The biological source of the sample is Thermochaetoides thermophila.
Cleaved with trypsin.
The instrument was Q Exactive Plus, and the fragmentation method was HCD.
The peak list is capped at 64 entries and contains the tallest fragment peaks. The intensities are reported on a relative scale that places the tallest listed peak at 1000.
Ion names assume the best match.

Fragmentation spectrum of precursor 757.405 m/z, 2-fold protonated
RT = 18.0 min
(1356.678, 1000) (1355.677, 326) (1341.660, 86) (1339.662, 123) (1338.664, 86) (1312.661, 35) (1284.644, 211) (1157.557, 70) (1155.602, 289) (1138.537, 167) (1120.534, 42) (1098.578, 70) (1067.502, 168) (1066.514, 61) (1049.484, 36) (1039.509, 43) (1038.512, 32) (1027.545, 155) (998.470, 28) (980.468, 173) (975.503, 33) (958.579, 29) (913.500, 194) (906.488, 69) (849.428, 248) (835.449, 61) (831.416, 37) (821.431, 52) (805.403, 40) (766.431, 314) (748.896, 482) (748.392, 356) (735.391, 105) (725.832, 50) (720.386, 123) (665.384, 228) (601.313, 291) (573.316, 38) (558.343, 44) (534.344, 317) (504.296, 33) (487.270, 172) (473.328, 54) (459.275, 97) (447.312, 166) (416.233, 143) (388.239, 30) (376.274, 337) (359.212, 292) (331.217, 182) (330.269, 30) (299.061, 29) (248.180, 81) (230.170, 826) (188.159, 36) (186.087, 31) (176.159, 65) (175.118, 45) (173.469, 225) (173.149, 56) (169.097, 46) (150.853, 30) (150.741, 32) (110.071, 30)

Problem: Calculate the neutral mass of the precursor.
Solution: The neutral mass is 1512.795 Da, from (m/z − 1.00728) × 2.

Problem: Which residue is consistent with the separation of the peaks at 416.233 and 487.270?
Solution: Observed 71.037, residue mass 71.037, matched to alanine (A).

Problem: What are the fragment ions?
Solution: 376.27 is y(1) +K[TMT6plex], 447.31 is y(2) +A, 534.34 is y(3) +S, 665.38 is y(4) +M, 766.43 is y(5) +T, 913.50 is y(6) +F, 1027.55 is y(7) +N, 1098.58 is y(8) +A, 1155.60 is y(9) +G, 359.21 is b(1) +[TMT6plex]-E, 416.23 is b(2) +G, 487.27 is b(3) +A, 601.31 is b(4) +N, 849.43 is b(6) +FT, 980.47 is b(7) +M, 1067.50 is b(8) +S, 1138.54 is b(9) +A, 831.42 is b(6)-H2O, 1049.48 is b(8)-H2O, 1120.53 is b(9)-H2O, 331.22 is a(1), 388.24 is a(2), 459.28 is a(3), 573.32 is a(4), 821.43 is a(6), 1039.51 is a(8), 748.90 is p-NH3²⁺, 186.09 is internal AN, 230.17 is cleaved tag

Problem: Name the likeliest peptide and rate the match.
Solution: [TMT6plex]-EGANFTMSAK[TMT6plex], 0.99

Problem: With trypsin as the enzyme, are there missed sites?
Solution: Zero.